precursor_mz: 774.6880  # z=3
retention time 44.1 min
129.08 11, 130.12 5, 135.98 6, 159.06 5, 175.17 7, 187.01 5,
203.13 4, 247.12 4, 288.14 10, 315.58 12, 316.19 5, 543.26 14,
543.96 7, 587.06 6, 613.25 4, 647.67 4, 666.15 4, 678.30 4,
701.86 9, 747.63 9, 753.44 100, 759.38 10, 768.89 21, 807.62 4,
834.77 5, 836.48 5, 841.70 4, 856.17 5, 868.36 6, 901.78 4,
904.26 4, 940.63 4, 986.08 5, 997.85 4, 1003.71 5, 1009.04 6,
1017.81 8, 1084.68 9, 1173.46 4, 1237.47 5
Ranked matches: {"RDAEDAM(ox)DAMDGAVLDGRELR": "85%"}
Modifications: oxidation on M7; Elemental formula: C91H152N30O37S2; Theoretical neutral mass: 2321.0376 Da; Precursor mass error: +2.0 ppm; Cleavages seen: 9 of 20; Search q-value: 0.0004; Protein: Serine/arginine-rich splicing factor 2 (Srsf2, Q62093); Location: 66-86; Species: Mus musculus; Order not fixed by the main ion series: R1-D5, A6-M7, M10-D11, A13-D16, G17-E19
Peaks accounted for:
129.08 11 (a1), 130.12 5 (n/a), 135.98 6 (n/a), 159.06 5 (n/a), 175.17 7 (y1), 187.01 5 (n/a),
203.13 4 (n/a), 247.12 4 (n/a), 288.14 10 (y2), 315.58 12 (y5^2), 316.19 5 (n/a), 543.26 14 (y10^2),
543.96 7 (n/a), 587.06 6 (b5), 613.25 4 (y5-NH3), 647.67 4 (b12^2), 666.15 4 (y12^2), 678.30 4 (n/a),
701.86 9 (y13^2), 747.63 9 (n/a), 753.44 100 (n/a), 759.38 10 (y14^2), 768.89 21 (precursor-H2O^3), 807.62 4 (n/a),
834.77 5 (n/a), 836.48 5 (n/a), 841.70 4 (n/a), 856.17 5 (n/a), 868.36 6 (y16^2), 901.78 4 (n/a),
904.26 4 (n/a), 940.63 4 (n/a), 986.08 5 (n/a), 997.85 4 (n/a), 1003.71 5 (n/a), 1009.04 6 (b19-H2O^2),
1017.81 8 (b19^2), 1084.68 9 (n/a), 1173.46 4 (n/a), 1237.47 5 (b11)

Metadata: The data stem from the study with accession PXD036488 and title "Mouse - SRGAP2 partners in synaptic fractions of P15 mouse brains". The sample derives from Mus musculus. Sample conditions: strain: Swiss; material: brain synaptic membrane fraction; time: postnatal day 15; extract: co-immunoprecipitation, on-bead tryptic digest. Proteolysis: trypsin. Fragmentation was carried out by HCD, with Orbitrap Fusion as the instrument. Fragments were measured at unit resolution, so match them within 0.5 m/z.